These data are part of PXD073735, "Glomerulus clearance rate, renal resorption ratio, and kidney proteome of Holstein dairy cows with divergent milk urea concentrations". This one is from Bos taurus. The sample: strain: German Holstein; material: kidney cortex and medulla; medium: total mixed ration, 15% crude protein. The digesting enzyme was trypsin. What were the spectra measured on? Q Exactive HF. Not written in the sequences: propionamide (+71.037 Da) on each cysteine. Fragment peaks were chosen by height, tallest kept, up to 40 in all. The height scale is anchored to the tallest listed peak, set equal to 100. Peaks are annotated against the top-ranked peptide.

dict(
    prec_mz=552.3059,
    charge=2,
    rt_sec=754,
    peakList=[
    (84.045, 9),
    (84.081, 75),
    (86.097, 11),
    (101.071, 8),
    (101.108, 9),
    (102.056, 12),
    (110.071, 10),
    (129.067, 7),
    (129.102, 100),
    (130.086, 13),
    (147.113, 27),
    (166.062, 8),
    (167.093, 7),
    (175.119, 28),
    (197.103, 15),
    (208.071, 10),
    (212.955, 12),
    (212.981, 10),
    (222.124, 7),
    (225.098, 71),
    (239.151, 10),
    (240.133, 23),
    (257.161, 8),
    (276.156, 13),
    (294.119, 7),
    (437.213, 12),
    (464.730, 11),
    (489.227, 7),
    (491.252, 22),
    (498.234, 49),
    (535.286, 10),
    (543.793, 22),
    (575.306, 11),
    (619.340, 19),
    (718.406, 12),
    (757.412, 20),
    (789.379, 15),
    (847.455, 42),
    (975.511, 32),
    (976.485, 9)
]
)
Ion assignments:
84.05: imm E-H2O
84.08: imm K-NH3
86.10: imm L/I
101.07: imm Q
101.11: a1
102.06: imm E
175.12: y1
239.15: b2-H2O
240.13: b2-NH3
257.16: b2
543.79: p-NH3^2
619.34: y5
718.41: y6
847.46: y7
975.51: y8
Peptide call: KQEVTTIER
Confidence: 0.99
Alternative assignments: none close
Modified residues: none; Molecular formula: C46H82N14O17; Monoisotopic mass: 1102.5982 Da; Explained intensity: 40%; Neutral mass: 1102.597 Da; Order taken from the database: T5-E8